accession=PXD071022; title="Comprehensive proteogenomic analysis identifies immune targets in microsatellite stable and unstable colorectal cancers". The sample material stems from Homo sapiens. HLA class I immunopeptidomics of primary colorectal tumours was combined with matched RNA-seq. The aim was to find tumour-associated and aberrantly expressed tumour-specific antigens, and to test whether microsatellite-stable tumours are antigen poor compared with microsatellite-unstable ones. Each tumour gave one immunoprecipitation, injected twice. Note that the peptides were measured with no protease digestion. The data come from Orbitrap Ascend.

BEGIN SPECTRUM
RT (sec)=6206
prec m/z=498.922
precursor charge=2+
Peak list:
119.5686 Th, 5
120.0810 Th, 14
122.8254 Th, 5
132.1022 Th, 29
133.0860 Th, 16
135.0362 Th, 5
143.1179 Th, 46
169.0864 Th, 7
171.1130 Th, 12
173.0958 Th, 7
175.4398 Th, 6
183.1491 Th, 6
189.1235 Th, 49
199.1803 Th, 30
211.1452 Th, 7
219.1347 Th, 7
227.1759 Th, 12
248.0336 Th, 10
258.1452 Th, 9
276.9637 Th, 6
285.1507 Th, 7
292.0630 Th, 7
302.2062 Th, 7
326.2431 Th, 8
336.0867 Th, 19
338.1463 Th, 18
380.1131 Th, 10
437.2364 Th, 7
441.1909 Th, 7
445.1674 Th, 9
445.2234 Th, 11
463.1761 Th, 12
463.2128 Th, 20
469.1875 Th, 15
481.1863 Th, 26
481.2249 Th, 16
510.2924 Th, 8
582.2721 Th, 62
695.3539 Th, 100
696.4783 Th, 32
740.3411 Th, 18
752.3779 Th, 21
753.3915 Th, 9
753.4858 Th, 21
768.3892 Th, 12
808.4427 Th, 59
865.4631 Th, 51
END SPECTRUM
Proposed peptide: no reliable match
Neutral mass: 995.829 Da